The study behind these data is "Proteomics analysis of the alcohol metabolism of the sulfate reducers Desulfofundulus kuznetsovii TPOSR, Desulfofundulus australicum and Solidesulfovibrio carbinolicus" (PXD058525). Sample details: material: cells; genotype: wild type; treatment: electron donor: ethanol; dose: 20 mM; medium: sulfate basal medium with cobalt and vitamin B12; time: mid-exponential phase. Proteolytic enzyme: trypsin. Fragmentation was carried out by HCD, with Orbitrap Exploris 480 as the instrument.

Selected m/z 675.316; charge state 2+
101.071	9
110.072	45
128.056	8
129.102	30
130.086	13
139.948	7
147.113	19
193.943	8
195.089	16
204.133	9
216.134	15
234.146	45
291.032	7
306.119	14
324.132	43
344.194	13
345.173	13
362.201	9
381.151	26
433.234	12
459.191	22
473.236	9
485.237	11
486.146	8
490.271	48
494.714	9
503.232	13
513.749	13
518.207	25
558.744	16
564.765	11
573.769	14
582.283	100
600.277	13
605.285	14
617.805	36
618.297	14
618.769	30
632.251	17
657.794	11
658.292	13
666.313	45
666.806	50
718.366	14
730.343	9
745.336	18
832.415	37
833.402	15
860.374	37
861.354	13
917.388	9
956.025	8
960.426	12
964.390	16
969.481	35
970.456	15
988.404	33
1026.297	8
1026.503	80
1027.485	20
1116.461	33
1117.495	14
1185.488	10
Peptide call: DAHGHNLDGAQSK (high, 99%)
Modified residues: none
Molecular formula: C54H84N20O21
Calculated monoisotopic mass: 1348.6120 Da
Explained intensity: 80%
Protein: Adenylyl-sulfate reductase subunit alpha (aprA, A0A4P6HRV0)
Measured neutral mass: 1348.617 Da
Fragment assignments: 101.071 = imm(Q) | 110.072 = imm(H) | 129.102 = y1-H2O | 130.086 = y1-NH3 | 147.113 = y1 | 195.089 = internal HG | 216.134 = y2-H2O | 234.146 = y2 | 306.119 = b3-H2O | 324.132 = b3 | 344.194 = y3-H2O | 345.173 = y3-NH3 | 362.201 = y3 | 381.151 = b4 | 433.234 = y4 | 459.191 = b9²⁺ | 473.236 = y5-NH3 | 485.237 = y9²⁺ | 490.271 = y5 | 494.714 = b10²⁺ | 513.749 = y10²⁺ | 518.207 = b5 | 558.744 = b11²⁺ | 573.769 = y11-NH3²⁺ | 582.283 = y11²⁺ | 605.285 = y6 | 617.805 = y12²⁺ | 632.251 = b6 | 666.313 = parent-H2O²⁺ | 666.806 = parent-NH3²⁺ | 718.366 = y7 | 745.336 = b7 | 832.415 = y8 | 860.374 = b8 | 917.388 = b9 | 960.426 = a10 | 969.481 = y9 | 988.404 = b10 | 1026.503 = y10 | 1116.461 = b11 | 1185.488 = b12-H2O